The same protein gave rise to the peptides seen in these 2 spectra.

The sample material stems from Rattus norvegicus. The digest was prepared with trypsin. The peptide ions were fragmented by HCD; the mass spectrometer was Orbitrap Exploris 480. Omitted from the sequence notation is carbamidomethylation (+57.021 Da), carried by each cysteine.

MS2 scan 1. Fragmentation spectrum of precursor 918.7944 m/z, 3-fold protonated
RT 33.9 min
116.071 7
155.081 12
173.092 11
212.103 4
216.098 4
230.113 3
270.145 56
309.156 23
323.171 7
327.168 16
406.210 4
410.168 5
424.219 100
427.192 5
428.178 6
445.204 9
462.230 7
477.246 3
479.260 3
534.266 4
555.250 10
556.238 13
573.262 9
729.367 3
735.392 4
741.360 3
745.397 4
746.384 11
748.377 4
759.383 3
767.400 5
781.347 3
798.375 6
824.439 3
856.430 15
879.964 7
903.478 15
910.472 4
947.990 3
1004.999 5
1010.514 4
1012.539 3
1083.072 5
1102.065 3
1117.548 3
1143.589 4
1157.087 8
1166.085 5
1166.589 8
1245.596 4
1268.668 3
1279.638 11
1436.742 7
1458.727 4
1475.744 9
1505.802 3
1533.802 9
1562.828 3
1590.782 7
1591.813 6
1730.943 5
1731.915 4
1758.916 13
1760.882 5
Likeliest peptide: QTSQQPAGPPAQQRPPPQGGPPQPGPGP
Estimated probability: 0.99
Fragment annotation:
116.071 7 = y1
155.081 12 = y2-H2O
173.092 11 = y2
212.103 4 = b2-H2O
216.098 4 = int SQ
230.113 3 = b2
270.145 56 = y3
309.156 23 = y4-H2O
323.171 7 = int PPQ
327.168 16 = y4
406.210 4 = ?
410.168 5 = ?
424.219 100 = y5
427.192 5 = b4-H2O
428.178 6 = b4-NH3
445.204 9 = b4
462.230 7 = ?
477.246 3 = int PPPQG
479.260 3 = ?
534.266 4 = int PPPQGG
555.250 10 = b5-H2O
556.238 13 = b5-NH3
573.262 9 = b5
729.367 3 = ?
735.392 4 = ?
741.360 3 = b7
745.397 4 = ?
746.384 11 = y8
748.377 4 = ?
759.383 3 = ?
767.400 5 = ?
781.347 3 = b8-NH3
798.375 6 = b8
824.439 3 = ?
856.430 15 = ?
879.964 7 = ?
903.478 15 = ?
910.472 4 = ?
947.990 3 = ?
1004.999 5 = b20++
1010.514 4 = ?
1012.539 3 = ?
1083.072 5 = ?
1102.065 3 = b22++
1117.548 3 = ?
1143.589 4 = ?
1157.087 8 = b23-H2O++
1166.085 5 = b23++
1166.589 8 = b23++ isotope
1245.596 4 = ?
1268.668 3 = ?
1279.638 11 = y14
1436.742 7 = ?
1458.727 4 = ?
1475.744 9 = b14
1505.802 3 = ?
1533.802 9 = ?
1562.828 3 = ?
1590.782 7 = ?
1591.813 6 = ?
1730.943 5 = ?
1731.915 4 = ?
1758.916 13 = ?
1760.882 5 = ?

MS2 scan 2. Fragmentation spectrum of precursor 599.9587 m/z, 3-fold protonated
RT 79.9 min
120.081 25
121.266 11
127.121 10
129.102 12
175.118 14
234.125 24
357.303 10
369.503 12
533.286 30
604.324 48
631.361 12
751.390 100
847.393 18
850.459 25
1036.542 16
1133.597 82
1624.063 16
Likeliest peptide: NFCDKPWVFAQMVR
Estimated probability: 0.99
Fragment annotation:
120.081 25 = imm F
121.266 11 = ?
127.121 10 = ?
129.102 12 = ?
175.118 14 = y1
234.125 24 = a2
357.303 10 = ?
369.503 12 = ?
533.286 30 = y4
604.324 48 = y5
631.361 12 = ?
751.390 100 = y6
847.393 18 = ?
850.459 25 = y7
1036.542 16 = y8
1133.597 82 = y9
1624.063 16 = ?

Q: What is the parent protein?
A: Synapsin-1 (Syn1, P09951).

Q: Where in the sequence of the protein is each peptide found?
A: NFCDKPWVFAQMVR (221-234), QTSQQPAGPPAQQRPPPQGGPPQPGPGP (445-472).

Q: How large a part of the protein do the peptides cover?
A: Together they cover 42 out of 704 residues (6%).